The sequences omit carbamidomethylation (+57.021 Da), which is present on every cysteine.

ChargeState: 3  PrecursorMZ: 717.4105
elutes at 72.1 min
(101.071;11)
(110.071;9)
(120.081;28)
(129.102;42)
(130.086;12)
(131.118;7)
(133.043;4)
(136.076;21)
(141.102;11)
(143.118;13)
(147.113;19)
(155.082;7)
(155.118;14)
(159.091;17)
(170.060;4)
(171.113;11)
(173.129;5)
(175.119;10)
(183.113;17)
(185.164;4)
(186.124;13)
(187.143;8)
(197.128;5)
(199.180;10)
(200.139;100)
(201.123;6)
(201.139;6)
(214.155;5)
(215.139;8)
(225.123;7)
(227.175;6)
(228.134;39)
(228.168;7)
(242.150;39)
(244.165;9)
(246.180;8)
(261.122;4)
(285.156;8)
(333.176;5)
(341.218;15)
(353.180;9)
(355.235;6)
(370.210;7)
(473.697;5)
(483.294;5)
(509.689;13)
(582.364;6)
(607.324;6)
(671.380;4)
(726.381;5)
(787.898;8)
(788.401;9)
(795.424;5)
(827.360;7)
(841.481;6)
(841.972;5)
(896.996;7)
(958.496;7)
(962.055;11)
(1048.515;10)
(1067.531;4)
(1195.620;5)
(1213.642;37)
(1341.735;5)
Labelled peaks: 147.113 y1+ +K; 246.180 y2+ +V; 1213.642 y11+; 607.324 y11++; 1341.735 y12+ +K; 841.481 y15++ +LQV; 962.055 y17++ +LQ; 228.134 b2+ +NI; 341.218 b3+ +L; 582.364 b5+ +QL; 129.102 y1-H2O+; 130.086 y1-NH3+; 228.168 y2-H2O+; 1195.620 y11-H2O+; 896.996 y16-NH3++; 200.139 a2+; 355.235 internal-ILQ; 370.210 internal-QLQ; 483.294 internal-LQLQ; 101.071 imm. Q
Candidate: NILQLQVKPSANDQELLVK
Match confidence: 0.90
Error: -0.5 ppm
Backbone bonds with an ion: 8 of 18
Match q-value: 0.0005
From protein: BPI fold-containing family B member 1 (BPIFB1, Q8TDL5)
Location: 93-111
Protein's organism: Homo sapiens
Neutral mass: 2149.210 Da
Specificity: one end was not made by the enzyme

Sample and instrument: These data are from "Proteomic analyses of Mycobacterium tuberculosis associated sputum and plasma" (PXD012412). Organisms in this study: Mycobacterium tuberculosis and Homo sapiens. Sample conditions: extract: FASP tryptic digest. Digested with trypsin. Recorded with HCD fragmentation (instrument: Q Exactive).